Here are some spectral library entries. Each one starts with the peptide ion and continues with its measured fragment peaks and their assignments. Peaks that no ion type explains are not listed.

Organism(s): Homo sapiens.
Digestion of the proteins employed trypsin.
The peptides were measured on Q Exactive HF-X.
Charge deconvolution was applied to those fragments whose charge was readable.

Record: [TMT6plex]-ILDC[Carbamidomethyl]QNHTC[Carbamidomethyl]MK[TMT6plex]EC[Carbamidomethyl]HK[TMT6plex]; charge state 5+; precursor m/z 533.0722
101.071 7 imm Q
102.055 5 imm E
104.053 4 imm M
110.072 79 imm H
133.043 28 imm C(cam)
230.171 100 tag ion
239.115 4 int HT
252.110 7 int NH
298.097 3 int C[Carbamidomethyl]H
315.260 12 a1
343.255 34 b1
376.277 67 y1
456.340 21 b2
513.336 48 y2
571.367 60 b3
649.338 3 int C[Carbamidomethyl]MK[TMT6plex]
656.340 5 y3-NH3
673.367 18 y3
703.404 3 a4
731.398 7 b4
750.387 4 int TC[Carbamidomethyl]MK[TMT6plex]
778.381 3 int C[Carbamidomethyl]MK[TMT6plex]E
802.409 4 y4
859.457 6 b5
973.500 9 b6
1082.565 5 a7
1110.560 4 b7
1159.669 7 y5
1193.586 4 b8-H2O
1211.606 5 b8
1290.708 9 y6
1371.636 3 b9
1450.739 16 y7
1551.788 27 y8
1670.836 8 y9-H2O
1688.847 12 y9
1784.869 4 y10-H2O
1802.888 4 y10
1842.919 5 b11-NH3
1859.939 7 b11
1970.955 6 b12-H2O
1988.981 7 b12
2121.011 3 a13
2149.008 3 b13
Assignment confidence: almost certain

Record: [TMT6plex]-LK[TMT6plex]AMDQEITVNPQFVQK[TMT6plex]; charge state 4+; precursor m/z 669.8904
101.071 7 imm Q
102.055 6 imm E
104.053 2 imm M
120.081 31 imm F
230.171 100 tag ion
244.158 2 y2-NH3^2
315.260 2 a1
343.255 3 b1
373.189 3 int PQF
376.277 26 y1
451.800 2 b4^2
486.326 2 y2-H2O
487.309 7 y2-NH3
504.336 21 y2
603.405 11 y3
700.514 3 b2
750.474 10 y4
771.551 4 b3
861.501 4 y5-NH3
1017.620 45 b5
1117.684 4 a6
1145.679 21 b6
1246.731 20 a7
1274.722 64 b7
1359.813 4 a8
1387.807 13 b8
1470.844 24 b9-H2O
1488.856 7 b9
1570.902 3 b10-NH3
Assignment confidence: almost certain